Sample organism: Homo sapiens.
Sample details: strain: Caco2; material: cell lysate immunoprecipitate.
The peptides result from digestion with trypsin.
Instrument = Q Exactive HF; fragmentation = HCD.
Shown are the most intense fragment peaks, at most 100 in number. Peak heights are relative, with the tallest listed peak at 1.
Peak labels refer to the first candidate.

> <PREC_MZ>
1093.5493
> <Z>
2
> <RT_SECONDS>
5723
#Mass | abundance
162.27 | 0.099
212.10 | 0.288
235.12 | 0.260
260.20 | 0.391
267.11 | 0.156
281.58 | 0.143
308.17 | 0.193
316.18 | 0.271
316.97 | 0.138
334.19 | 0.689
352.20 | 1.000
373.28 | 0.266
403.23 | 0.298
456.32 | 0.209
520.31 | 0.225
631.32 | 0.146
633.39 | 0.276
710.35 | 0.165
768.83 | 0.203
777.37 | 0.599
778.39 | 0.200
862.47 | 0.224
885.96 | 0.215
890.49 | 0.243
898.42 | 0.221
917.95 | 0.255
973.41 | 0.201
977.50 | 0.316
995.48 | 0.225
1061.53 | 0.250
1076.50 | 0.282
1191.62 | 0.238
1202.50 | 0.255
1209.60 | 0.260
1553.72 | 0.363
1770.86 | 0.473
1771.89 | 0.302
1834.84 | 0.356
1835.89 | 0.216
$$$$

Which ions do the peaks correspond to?
- 260.20: y2 +IK
- 373.28: y3 +L
- 520.31: y4 +M[Oxidation]
- 862.47: y7 +NDI
- 977.50: y8 +D
- 1191.62: y10 +TL
- 917.95: y16(2+)
- 352.20: b3 +ITH
- 710.35: b6 +PNF
- 995.48: b9 +NGN
- 1209.60: b11 +TL
- 1553.72: b14 +DND
- 334.19: b3-H2O
- 768.83: b14-NH3(2+)
- 898.42: b16-H2O(2+)
- 212.10: int(PN)
- 235.12: int(HP)

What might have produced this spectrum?
ITHPNFNGNTLDNDIM[Oxidation]LIK, probability 0.99

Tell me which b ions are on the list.
b3, b6, b9, b11 and b14.

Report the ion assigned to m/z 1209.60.
The peak at m/z 1209.60 is b11: the first 11 residues (ITHPNFNGNTL), charge 1+.

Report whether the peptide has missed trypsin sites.
Zero.